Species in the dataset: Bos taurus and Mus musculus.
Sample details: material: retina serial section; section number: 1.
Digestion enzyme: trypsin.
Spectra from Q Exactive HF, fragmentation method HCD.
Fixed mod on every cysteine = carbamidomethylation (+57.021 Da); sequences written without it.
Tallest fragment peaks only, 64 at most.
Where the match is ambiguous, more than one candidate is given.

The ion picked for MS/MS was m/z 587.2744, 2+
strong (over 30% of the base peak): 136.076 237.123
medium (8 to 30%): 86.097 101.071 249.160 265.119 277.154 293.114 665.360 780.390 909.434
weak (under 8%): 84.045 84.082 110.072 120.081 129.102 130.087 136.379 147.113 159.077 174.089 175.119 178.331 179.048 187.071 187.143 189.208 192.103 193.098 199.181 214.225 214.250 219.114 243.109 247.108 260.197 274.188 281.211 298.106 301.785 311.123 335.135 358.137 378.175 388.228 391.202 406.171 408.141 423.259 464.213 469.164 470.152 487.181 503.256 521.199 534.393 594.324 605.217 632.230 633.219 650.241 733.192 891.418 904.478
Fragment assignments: 84.045 is imm. E-H2O, 84.082 is imm. K-NH3, 86.097 is imm. L/I, 129.102 is y1-H2O, 130.087 is y1-NH3, 136.076 is imm. Y, 147.113 is y1, 159.077 is int DA-CO, 187.071 is int DA, 237.123 is a2, 243.109 is int AGN, 247.108 is b2-H2O, 249.160 is int YI-CO, 260.197 is y2, 265.119 is b2, 277.154 is int YI, 293.114 is int YE, 335.135 is int GNY, 358.137 is int DAGN, 406.171 is int AGNY, 408.141 is int YED, 423.259 is y3, 594.324 is y5, 665.360 is y6, 780.390 is y7, 891.418 is y8-H2O, 909.434 is y8
Suggested sequence: TYEDAGNYIK (confidence 0.99)
Formula: C52H76N12O19 | Theoretical neutral mass: 1172.5350 Da | Mass error: -0.6 ppm | Bond coverage: 7 of 9 | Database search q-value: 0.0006 | Measured neutral mass: 1172.534 Da | Termini: one end was not made by the enzyme | Order not shown by the fragments: T1-Y2, G6-N7